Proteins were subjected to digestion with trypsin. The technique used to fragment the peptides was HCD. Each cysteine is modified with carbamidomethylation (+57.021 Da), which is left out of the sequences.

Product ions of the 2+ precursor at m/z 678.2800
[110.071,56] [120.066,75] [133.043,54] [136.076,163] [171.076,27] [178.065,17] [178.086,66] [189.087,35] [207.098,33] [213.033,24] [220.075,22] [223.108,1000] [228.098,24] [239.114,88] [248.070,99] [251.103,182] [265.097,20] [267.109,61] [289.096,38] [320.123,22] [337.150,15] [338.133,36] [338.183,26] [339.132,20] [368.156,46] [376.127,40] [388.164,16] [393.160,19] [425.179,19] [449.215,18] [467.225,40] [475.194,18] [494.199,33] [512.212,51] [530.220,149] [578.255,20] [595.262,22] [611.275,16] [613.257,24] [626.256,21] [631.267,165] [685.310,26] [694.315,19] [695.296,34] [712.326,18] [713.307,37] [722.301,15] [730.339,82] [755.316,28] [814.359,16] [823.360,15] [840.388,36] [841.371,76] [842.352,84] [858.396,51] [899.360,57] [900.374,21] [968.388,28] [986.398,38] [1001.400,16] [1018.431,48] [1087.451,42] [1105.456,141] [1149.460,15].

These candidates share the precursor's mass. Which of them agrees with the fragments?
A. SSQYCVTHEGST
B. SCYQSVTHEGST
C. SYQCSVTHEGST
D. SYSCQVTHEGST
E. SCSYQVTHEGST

The answer is D. b and y ions matched in the spectrum: 7 for A, 8 for B, 9 for C, 12 for D and 9 for E.

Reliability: confident
Explained peaks:
  223.108 a_2
  251.103 b_2
  631.267 y_6
  136.076 immonium Y
  530.220 y_5
  1105.456 y_10
  248.070 int SC
  239.114 int TH
  730.339 y_7
  841.371 y_8-17
  120.066 y_1
  267.109 int HE
  110.071 immonium H
  133.043 immonium C(cam)
  512.212 y_5-18
  858.396 y_8
  1018.431 y_9
  368.156 int THE
  1087.451 y_10-18
  376.127 int SCQ
  467.225 int VTHE
  289.096 int CQ
  338.133 b_3
  840.388 y_8-18
  189.087 y_2-18
  207.098 y_2
  338.183 int VTH
  613.257 y_6-18
  320.123 b_3-18
  220.075 int SC-28
  626.256 y_11-17^2
  393.160 y_4
  425.179 int THEG
  712.326 y_7-18
  475.194 int SCQV
  1001.400 y_9-17
  388.164 int CQV
  1149.460 b_10